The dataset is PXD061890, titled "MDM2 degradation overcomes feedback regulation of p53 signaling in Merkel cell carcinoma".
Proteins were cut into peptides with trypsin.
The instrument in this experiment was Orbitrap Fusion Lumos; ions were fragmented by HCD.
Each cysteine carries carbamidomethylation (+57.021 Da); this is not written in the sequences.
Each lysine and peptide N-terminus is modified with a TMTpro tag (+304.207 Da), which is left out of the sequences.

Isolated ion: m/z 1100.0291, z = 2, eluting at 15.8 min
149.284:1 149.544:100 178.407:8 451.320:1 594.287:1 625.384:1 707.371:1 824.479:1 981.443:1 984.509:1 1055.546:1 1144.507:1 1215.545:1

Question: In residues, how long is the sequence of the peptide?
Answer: Residues: 13.

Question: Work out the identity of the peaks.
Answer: 451.320 -> y1, 625.384 -> y3, 824.479 -> y5, 984.509 -> y6, 1055.546 -> y7, 594.287 -> b2, 707.371 -> b3, 981.443 -> b5, 1144.507 -> b6, 1215.545 -> b7

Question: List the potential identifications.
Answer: CELCNYACAQSSK
Confidence: 0.90
Not ruled out: none found

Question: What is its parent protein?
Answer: BCL11 transcription factor A (BCL11A, Q9H165), residues 772 to 784 (other genes whose proteins hold it: 1).

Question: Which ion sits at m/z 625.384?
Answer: Ion: y3. m/z: 625.384. Corresponds to the last 3 residues (SSK), charge 1+.

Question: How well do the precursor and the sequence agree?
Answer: Taking 1100.0280 as the calculated m/z, the error equals +1.0 ppm.

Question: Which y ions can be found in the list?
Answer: y1, y3, y5, y6 and y7.